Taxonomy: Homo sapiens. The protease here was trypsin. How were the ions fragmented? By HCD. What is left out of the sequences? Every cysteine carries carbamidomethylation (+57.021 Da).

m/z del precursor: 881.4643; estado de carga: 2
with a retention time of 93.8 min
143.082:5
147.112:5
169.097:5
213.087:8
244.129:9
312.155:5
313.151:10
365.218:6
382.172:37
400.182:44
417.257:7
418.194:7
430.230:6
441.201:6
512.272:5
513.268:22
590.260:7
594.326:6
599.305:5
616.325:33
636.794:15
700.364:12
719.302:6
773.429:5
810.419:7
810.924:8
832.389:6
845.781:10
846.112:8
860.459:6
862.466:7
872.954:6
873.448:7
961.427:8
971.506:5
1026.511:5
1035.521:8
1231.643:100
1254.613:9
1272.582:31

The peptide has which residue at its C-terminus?
Lysine [K].

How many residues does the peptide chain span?
It contains 16 residues.

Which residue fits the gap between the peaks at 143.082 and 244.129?
It works out to 101.047, which fits threonine (T) (residue mass 101.048).

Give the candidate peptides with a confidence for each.
[Carbamyl]-VTSSIPVFDLQDGGRK
ID confidence: 0.99
Next best: nothing close

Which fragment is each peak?
b1: 143.082
y1: 147.112
b2: 244.129
b3-H2O: 313.151
b4-H2O: 400.182
y4: 417.257
b4: 418.194
b5-H2O: 513.268
y11 2+: 616.325
int. PVFDLQ: 700.364
y7: 773.429
y15 2+: 810.419
y15 2+ iso1: 810.924
parent-NH3 2+: 872.954
y9: 1035.521
y11: 1231.643

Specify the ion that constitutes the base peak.
m/z 1231.643 is y11: the last 11 residues (PVFDLQDGGRK), charge 1+.

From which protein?
Pogo transposable element with ZNF domain (POGZ, Q7Z3K3), residues 360 to 375.

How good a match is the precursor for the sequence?
Error in ppm: +4.7 (calculated m/z 881.4601).